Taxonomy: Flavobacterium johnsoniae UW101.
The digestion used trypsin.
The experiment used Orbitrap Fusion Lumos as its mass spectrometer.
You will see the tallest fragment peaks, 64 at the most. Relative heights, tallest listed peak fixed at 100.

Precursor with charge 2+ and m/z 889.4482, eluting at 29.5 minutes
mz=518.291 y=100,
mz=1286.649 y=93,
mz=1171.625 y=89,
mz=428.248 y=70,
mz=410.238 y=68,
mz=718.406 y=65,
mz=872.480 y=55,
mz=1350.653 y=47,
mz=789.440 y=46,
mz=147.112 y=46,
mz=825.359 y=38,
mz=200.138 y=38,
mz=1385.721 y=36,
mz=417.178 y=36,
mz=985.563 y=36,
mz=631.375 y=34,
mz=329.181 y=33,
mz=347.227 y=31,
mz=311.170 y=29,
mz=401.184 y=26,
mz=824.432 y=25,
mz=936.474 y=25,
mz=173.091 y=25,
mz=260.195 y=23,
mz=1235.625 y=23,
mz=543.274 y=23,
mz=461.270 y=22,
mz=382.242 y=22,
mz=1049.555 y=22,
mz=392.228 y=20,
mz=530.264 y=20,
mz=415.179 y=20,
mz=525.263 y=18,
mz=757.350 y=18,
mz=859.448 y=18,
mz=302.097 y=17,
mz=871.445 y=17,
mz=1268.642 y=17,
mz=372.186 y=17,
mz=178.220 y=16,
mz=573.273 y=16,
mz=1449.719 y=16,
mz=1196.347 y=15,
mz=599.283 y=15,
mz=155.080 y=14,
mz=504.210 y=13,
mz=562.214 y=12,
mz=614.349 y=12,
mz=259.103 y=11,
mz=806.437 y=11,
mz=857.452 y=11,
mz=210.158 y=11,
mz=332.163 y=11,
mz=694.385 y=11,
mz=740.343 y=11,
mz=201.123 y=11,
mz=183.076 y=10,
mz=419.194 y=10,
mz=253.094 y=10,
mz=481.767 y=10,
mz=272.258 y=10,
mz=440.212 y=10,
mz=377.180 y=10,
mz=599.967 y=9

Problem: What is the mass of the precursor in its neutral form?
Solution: Computed: 1776.882 Da. Method: (m/z − 1.00728) × 2.

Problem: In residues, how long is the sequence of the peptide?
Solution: Residues: 17.

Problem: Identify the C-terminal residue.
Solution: Lysine, symbol K.

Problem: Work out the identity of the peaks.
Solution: 147.112 = y1; 173.091 = a2; 183.076 = b2-H2O; 200.138 = int. AK; 201.123 = int. SL; 259.103 = int. GNS; 260.195 = y2; 302.097 = int. DGE; 311.170 = b3-H2O; 329.181 = b3; 332.163 = int. LM(+15.99)A; 347.227 = y3; 372.186 = int. SLGN; 410.238 = b4-H2O; 415.179 = int. DGEL; 419.194 = int. LM(+15.99)AS; 428.248 = b4; 461.270 = y4; 518.291 = y5; 525.263 = b5-H2O; 543.274 = b5; 614.349 = y6-NH3; 631.375 = y6; 718.406 = y7; 789.440 = y8; 857.452 = p-CH4SO 2+; 872.480 = y9-CH4SO; 936.474 = y9; 985.563 = y10-CH4SO; 1049.555 = y10; 1171.625 = y12-CH4SO; 1235.625 = y12; 1286.649 = y13-CH4SO; 1350.653 = y13; 1385.721 = y14-CH4SO; 1449.719 = y14

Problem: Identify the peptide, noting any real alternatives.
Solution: EAKVDGELM(+15.99)ASLGNSIK - confident

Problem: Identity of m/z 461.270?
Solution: The ion at m/z 461.270 is y4, corresponding to the last 4 residues (NSIK), charge 1+.

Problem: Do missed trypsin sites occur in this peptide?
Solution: 1, after K3.

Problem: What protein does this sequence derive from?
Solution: GldL (gldL, A5FIS9), residues 106 to 122.